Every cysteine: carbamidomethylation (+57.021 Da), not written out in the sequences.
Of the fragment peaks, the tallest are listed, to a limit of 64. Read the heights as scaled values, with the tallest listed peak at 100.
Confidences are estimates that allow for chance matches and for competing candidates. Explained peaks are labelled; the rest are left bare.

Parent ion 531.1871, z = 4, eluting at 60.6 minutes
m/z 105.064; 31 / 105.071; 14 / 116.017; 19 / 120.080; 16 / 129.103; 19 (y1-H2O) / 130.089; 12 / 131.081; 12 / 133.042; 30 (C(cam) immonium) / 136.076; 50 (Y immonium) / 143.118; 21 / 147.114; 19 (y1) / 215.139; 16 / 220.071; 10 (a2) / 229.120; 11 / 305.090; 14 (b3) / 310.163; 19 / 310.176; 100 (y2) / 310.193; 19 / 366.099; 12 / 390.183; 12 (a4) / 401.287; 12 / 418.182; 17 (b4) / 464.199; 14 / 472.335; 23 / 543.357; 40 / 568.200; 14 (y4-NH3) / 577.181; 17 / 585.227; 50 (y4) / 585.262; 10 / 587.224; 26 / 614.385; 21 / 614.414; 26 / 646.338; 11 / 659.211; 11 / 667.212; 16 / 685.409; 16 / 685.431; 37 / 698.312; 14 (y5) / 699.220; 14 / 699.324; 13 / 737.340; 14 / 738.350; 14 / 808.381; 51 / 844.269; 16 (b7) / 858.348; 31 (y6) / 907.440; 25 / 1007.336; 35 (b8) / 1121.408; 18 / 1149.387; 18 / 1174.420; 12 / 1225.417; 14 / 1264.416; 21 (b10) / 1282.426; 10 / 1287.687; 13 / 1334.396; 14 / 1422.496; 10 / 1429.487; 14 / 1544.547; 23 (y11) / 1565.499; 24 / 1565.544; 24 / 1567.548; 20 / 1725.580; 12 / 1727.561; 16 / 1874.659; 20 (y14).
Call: SCGLCDLYPCCLCDYK and a calcium ion in place of two protons (+37.947 Da), position not fixed by the fragments, probability 0.90
Organism: Pan troglodytes

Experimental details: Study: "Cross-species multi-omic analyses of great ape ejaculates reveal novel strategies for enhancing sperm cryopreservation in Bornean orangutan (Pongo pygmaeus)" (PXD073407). Organisms in this study: Pan troglodytes and Pongo pygmaeus. Digestion enzyme: trypsin. Source instrument: Orbitrap Fusion.